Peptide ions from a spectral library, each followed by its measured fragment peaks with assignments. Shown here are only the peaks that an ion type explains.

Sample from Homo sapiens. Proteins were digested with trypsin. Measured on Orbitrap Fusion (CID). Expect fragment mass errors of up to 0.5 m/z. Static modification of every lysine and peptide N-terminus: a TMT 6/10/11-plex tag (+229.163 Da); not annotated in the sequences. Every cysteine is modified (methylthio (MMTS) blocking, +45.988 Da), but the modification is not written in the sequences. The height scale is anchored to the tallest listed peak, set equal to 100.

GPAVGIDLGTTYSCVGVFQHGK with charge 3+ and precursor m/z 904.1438
376.25 | 46 <y1>; 423.48 | 37 <y5 2+>; 433.46 | 70 <y2>; 501.55 | 20 <y7 2+>; 554.29 | 34 <b4>; 570.29 | 87 <y3>; 571.32 | 18 <y3 M+1>; 597.56 | 93 <b11-H2O 2+>; 606.60 | 17 <b11 2+>; 678.90 | 24 <b12-H2O 2+>;
698.28 | 23 <y4>; 722.53 | 39 <b13-H2O 2+>; 800.97 | 30 <y12 2+>; 839.43 | 87 <b7>; 840.54 | 60 <b7 M+1>; 845.53 | 100 <y5>; 846.56 | 62 <y5 M+1>; 851.40 | 21 <y13 2+>; 1001.55 | 63 <y7>; 1002.43 | 29 <y7 M+1>
P(correct): 0.99

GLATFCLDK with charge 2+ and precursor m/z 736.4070
259.26 | 2 <a1>; 287.10 | 10 <b1>; 372.28 | 9 <a2>; 376.26 | 77 <y1>; 400.27 | 17 <b2>; 401.32 | 1 <b2 M+1>; 443.34 | 3 <a3>; 471.27 | 17 <b3>; 472.17 | 2 <b3 M+1>; 474.19 | 2 <y2-NH3>;
491.29 | 9 <y2>; 544.36 | 3 <a4>; 554.36 | 2 <b4-H2O>; 572.33 | 17 <b4>; 573.32 | 1 <b4 M+1>; 604.60 | 9 <y3>; 691.50 | 5 <a5>; 701.33 | 4 <b5-H2O>; 719.43 | 13 <b5>; 720.47 | 3 <b5 M+1>;
727.47 | 29 <precursor-H2O 2+>; 753.41 | 15 <y4>; 868.49 | 8 <b6>; 900.62 | 20 <y5>; 981.46 | 7 <b7>; 982.42 | 2 <b7 M+1>; 1001.58 | 23 <y6>; 1072.67 | 24 <y7>; 1096.75 | 100 <b8>
P(correct): 0.99

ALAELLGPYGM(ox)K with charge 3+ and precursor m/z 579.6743
290.78 | 3 <y3 2+>; 376.26 | 27 <y1>; 377.35 | 3 <y1 M+1>; 420.93 | 100 <b6 2+>; 449.42 | 98 <y6 2+ or b7 2+>; 489.00 | 16 <b8-H2O 2+>; 497.98 | 3 <b8 2+>; 506.04 | 14 <y7 2+>; 523.31 | 7 <y2>; 574.06 | 21 <precursor-H2O 3+>;
614.42 | 5 <b4>; 727.47 | 15 <b5>; 728.54 | 6 <b5 M+1>; 840.56 | 35 <y5 or b6>; 897.59 | 31 <b7 or y6>
P(correct): 0.99

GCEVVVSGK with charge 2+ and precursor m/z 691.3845
376.28 | 17 <y1>; 433.33 | 27 <y2>; 520.32 | 52 <y3>; 565.29 | 45 <b3>; 566.30 | 20 <b3 M+1>; 619.31 | 46 <y4>; 620.34 | 9 <y4 M+1>; 664.24 | 35 <b4>; 682.34 | 100 <precursor-H2O 2+>; 718.44 | 40 <y5>;
763.41 | 49 <b5>; 817.63 | 31 <y6>; 862.41 | 34 <b6>; 949.50 | 17 <b7>
P(correct): 0.99